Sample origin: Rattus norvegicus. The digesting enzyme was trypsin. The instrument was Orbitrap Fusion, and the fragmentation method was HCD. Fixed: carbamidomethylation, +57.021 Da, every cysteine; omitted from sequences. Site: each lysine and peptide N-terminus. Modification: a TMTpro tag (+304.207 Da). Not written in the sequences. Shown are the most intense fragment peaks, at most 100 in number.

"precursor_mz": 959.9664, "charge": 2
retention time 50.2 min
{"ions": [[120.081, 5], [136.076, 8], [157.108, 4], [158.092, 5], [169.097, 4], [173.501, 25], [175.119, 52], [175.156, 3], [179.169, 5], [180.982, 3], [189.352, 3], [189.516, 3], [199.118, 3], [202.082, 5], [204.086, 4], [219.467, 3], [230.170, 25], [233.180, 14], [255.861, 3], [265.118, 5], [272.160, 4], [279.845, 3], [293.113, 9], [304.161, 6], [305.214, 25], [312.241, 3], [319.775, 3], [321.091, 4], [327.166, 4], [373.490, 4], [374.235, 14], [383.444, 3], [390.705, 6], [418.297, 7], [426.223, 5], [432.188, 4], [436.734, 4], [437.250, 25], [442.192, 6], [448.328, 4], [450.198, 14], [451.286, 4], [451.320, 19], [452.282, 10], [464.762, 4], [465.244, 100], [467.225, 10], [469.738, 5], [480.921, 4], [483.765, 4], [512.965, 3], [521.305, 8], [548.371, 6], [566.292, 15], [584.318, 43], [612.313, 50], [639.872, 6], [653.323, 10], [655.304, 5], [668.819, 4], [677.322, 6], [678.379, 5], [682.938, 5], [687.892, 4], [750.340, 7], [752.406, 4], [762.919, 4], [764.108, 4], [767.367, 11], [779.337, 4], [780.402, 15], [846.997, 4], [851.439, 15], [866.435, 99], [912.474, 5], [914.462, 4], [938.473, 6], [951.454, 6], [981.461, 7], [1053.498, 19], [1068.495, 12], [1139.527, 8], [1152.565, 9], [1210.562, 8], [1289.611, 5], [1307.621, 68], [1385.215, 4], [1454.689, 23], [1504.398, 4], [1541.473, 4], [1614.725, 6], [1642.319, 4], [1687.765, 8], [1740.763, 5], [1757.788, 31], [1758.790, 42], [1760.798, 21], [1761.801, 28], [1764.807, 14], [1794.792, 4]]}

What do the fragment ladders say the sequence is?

The precursor at m/z 959.9664, charge 2+, has a neutral mass of 1917.918 Da.

Reading from the C-terminal end, the y series starts at water plus a proton (19.018):
y1 175.119: +156.101 = R
y2 304.161: +129.042 = E
y3 467.225: +163.064 = Y
y4 566.292: +99.067 = V
y5 653.323: +87.031 = S
y6 767.367: +114.044 = N
y7 866.435: +99.068 = V
y8 981.461: +115.026 = D
y9 1068.495: +87.034 = S
y10 1139.527: +71.032 = A
y11 1210.562: +71.035 = A
y12 1307.621: +97.059 = P
y13 1454.689: +147.068 = F
Last y -> MH+ (whole peptide): 464.24 = C(+57.02) with the terminal +304.21

The b series is read from the N-terminus and starts from a proton (1.007):
b1 465.244: +464.237 = C(+57.02) with the terminal +304.21
b2 612.313: +147.069 = F
b4 780.402: +168.089 = a gap that could be A + P
b5 851.439: +71.037 = A
b6 938.473: +87.034 = S
b7 1053.498: +115.025 = D
b8 1152.565: +99.067 = V

The assignment is CFPAASDVNSVYER, and calculation gives its mass as 1917.922 Da.

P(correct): 99%
Fragment matches: 120.081 = F immonium, 136.076 = Y immonium, 157.108 = y1-H2O, 158.092 = y1-NH3, 169.097 = internal-PA, 175.119 = y1, 202.082 = internal-NS, 265.118 = internal-YE-CO, 293.113 = internal-YE, 304.161 = y2, 305.214 = cleaved tag, 327.166 = internal-PAAS, 437.250 = a1, 442.192 = internal-PAASD, 450.198 = y3-NH3, 465.244 = b1, 467.225 = y3, 566.292 = y4, 584.318 = a2, 612.313 = b2, 653.323 = y5, 750.340 = y6-NH3, 752.406 = a4, 767.367 = y6, 780.402 = b4, 851.439 = b5, 866.435 = y7, 938.473 = b6, 951.454 = p-NH3++, 981.461 = y8, 1053.498 = b7, 1068.495 = y9, 1139.527 = y10, 1152.565 = b8, 1210.562 = y11, 1289.611 = y12-H2O, 1307.621 = y12, 1454.689 = y13